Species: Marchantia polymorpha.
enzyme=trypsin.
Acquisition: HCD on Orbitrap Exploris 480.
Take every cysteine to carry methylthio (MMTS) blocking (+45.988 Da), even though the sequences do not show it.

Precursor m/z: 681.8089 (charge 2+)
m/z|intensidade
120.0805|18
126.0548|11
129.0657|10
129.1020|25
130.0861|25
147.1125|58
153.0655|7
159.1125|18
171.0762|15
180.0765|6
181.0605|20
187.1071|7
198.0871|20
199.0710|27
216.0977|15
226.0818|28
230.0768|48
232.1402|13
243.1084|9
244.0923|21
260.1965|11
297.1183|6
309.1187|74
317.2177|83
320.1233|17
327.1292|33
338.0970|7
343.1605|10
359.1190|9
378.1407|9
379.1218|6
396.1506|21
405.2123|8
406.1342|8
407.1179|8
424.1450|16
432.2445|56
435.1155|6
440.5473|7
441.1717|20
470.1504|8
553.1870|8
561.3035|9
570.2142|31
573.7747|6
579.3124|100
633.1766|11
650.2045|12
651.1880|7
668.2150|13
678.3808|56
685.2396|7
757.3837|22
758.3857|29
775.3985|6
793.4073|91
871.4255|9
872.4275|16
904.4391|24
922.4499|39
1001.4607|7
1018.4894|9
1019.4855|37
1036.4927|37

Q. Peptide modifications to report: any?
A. Yes (cyclisation to pyroglutamate on the N-terminus).

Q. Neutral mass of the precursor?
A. Taking the proton mass 1.00728 off the m/z and then multiplying by 2 gives 1361.603 Da.

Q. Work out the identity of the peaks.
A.
147.1125 y1+ +K
260.1965 y2+ +L
317.2177 y3+ +G
432.2445 y4+ +D
579.3124 y5+ +F
678.3808 y6+ +V
793.4073 y7+ +D
922.4499 y8+ +E
1036.4927 y9+ +N
199.0710 b2+ +[-17.0265]-QS
327.1292 b3+ +Q
441.1717 b4+ +N
570.2142 b5+ +E
685.2396 b6+ +D
129.1020 y1-H2O+
130.0861 y1-NH3+
561.3035 y5-H2O+
775.3985 y7-H2O+
904.4391 y8-H2O+
1018.4894 y9-H2O+
573.7747 y10-H2O++
181.0605 b2-H2O+
309.1187 b3-H2O+
424.1450 b4-NH3+
553.1870 b5-NH3+
668.2150 b6-NH3+
171.0762 a2+
198.0871 int(SQ-H2O)
216.0977 int(SQ)
226.0818 int(NE-H2O)
243.1084 int(QN)
244.0923 int(NE)
320.1233 int(FDG)
359.1190 int(NED)
120.0805 Imm-F

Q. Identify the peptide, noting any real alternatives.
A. [-17.0265]-QSQNEDVFDGLK - almost certain, 99%

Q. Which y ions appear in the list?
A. y1, y2, y3, y4, y5, y6, y7, y8 and y9.

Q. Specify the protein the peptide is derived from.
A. Rhodanese domain-containing protein (AXG93_4295s1340, A0A176WAV0), residues 518 to 529.

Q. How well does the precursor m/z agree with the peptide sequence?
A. A theoretical m/z of 681.8122 puts the error at -4.9 ppm.